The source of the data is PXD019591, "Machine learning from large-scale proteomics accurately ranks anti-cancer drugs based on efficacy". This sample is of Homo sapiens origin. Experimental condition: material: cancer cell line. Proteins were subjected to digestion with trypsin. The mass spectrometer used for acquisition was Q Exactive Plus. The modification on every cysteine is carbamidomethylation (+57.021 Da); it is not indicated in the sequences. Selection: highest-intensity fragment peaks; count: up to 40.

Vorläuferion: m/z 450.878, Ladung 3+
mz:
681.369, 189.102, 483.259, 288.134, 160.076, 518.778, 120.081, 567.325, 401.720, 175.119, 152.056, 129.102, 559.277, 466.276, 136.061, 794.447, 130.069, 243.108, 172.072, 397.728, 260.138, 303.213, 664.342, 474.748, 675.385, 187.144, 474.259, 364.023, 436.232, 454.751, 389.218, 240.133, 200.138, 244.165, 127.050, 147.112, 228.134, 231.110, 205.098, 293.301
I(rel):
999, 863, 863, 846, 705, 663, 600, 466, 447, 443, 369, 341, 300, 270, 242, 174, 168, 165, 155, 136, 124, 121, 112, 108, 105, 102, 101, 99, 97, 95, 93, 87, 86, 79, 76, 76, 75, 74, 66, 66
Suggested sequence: S[Phospho]FAGNLNTYKR
Confidence: near certain, 99%
Formula: C56H88N17O20P
Cleavages seen: 9 of 10
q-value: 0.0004
Organism: Homo sapiens
Residues the ladder does not order: S1-F2
Assignments: 120.081 -> imm(F) | 172.072 -> int. GN | 175.119 -> y1 | 200.138 -> int. NL-CO | 228.134 -> int. NL | 243.108 -> int. AGN | 288.134 -> b3-H3PO4 | 303.213 -> y2 | 389.218 -> y6-NH3^2 | 397.728 -> y6^2 | 454.751 -> y7^2 | 466.276 -> y3 | 474.259 -> y8-H2O^2 | 474.748 -> y8-NH3^2 | 483.259 -> y8^2 | 518.778 -> y9^2 | 567.325 -> y4 | 664.342 -> y5-NH3 | 681.369 -> y5 | 794.447 -> y6